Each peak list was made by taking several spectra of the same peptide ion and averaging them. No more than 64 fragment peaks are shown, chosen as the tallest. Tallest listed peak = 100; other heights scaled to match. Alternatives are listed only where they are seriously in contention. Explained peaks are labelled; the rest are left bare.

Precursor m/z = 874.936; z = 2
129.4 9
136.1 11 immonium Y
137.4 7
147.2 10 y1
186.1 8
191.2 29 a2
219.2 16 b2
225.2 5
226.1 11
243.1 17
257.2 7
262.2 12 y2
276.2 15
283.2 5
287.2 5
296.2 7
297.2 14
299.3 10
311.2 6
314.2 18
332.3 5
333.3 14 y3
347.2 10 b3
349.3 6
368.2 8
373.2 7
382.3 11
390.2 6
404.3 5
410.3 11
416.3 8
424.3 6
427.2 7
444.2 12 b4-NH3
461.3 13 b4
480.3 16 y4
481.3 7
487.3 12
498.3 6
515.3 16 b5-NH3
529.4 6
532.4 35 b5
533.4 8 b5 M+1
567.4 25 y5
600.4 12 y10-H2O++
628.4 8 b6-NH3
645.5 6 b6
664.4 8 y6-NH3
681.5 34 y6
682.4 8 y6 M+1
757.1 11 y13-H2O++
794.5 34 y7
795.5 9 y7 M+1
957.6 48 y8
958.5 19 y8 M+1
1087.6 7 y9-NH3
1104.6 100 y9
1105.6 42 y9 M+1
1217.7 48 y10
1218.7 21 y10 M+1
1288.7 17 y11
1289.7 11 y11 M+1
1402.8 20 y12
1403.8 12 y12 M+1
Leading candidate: AFQNAIFYLNSFADK (prob. 0.99)
Chemical formula: C83H117N19O23

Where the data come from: Taxonomy: Zea mays. Note that fragmentation was by HCD. MS2 resolution: low (0.5 m/z tolerance).